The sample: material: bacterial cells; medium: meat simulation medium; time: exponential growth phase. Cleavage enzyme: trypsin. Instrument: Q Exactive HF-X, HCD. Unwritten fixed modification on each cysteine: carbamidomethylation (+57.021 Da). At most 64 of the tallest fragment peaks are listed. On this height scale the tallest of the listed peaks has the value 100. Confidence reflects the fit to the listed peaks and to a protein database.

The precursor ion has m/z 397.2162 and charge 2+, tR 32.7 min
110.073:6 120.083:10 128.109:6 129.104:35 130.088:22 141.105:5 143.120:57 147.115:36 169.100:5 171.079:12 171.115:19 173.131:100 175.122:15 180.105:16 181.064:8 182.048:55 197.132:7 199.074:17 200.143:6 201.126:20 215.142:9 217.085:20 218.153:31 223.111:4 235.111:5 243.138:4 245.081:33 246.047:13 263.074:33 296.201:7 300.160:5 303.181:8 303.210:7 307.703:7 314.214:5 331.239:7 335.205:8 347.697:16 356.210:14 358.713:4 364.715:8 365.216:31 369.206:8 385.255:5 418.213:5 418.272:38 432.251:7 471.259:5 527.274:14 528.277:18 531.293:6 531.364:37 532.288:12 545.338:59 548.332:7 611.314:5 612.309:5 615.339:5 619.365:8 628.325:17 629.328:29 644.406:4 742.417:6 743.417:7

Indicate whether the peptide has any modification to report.
Yes - oxidation on M2.

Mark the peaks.
129.104 is y1-H2O, 130.088 is y1-NH3, 147.115 is y1, 199.074 is b2-CH4SO, 200.143 is y2-H2O, 201.126 is y2-NH3, 218.153 is y2, 263.074 is b2, 314.214 is y3-NH3, 331.239 is y3, 365.216 is parent-CH4SO²⁺, 418.272 is y4

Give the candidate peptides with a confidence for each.
- DM[+15.9949]ISIAK | confident, 99%

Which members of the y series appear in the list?
y1, y2, y3 and y4.

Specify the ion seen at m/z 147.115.
You are looking at y1 at m/z 147.115, which corresponds to the last residue (K), charge 1+.